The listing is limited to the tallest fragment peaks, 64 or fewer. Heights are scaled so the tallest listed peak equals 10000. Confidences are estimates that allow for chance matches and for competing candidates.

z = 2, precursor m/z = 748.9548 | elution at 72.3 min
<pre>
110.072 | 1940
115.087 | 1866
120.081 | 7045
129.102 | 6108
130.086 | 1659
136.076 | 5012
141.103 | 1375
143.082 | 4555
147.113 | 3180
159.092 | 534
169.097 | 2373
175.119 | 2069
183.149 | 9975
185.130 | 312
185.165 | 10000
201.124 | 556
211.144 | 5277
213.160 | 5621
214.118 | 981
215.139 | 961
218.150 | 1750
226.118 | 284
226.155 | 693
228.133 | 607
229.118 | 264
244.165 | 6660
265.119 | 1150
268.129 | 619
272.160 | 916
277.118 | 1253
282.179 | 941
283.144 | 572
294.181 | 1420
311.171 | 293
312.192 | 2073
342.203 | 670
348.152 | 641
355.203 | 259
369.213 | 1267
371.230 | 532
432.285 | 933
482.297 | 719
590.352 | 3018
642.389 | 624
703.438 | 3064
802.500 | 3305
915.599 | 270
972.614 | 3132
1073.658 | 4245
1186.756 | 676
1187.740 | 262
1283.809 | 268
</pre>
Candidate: AAAPLTGIVLGTTIAK (0.99)
Monoisotopic mass: 1495.8974 Da
Backbone bonds with an ion: 12 of 15
Measured neutral mass: 1495.895 Da
Assigned peaks: 147.113 y1, 218.150 y2, 432.285 y4, 590.352 y6, 703.438 y7, 802.500 y8, 915.599 y9, 972.614 y10, 1073.658 y11, 1186.756 y12, 1283.809 y13, 642.389 y13 2+, 143.082 b2, 214.118 b3, 311.171 b4, 129.102 y1-H2O, 130.086 y1-NH3, 201.124 y2-NH3, 115.087 a2, 272.160 internal-LTG, 282.179 internal-APL, 294.181 internal-PLT-H2O, 312.192 internal-PLT, 369.213 internal-PLTG, 371.230 internal-TGIV, 482.297 internal-PLTGI

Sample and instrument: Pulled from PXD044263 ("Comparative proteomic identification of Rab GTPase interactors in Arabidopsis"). The sample was prepared from Arabidopsis thaliana. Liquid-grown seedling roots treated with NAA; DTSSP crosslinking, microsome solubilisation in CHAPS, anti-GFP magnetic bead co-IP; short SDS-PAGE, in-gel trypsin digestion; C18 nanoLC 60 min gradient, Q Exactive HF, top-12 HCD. Experimental condition: strain: Col-0; material: roots; treatment: naphthyl acetic acid; dose: 5 µM; time: 3 days after treatment (17 days growth); medium: 0.3x Murashige and Skoog, 1% sucrose, liquid; extract: anti-GFP co-immunoprecipitation of crosslinked microsomes. Protease used: trypsin.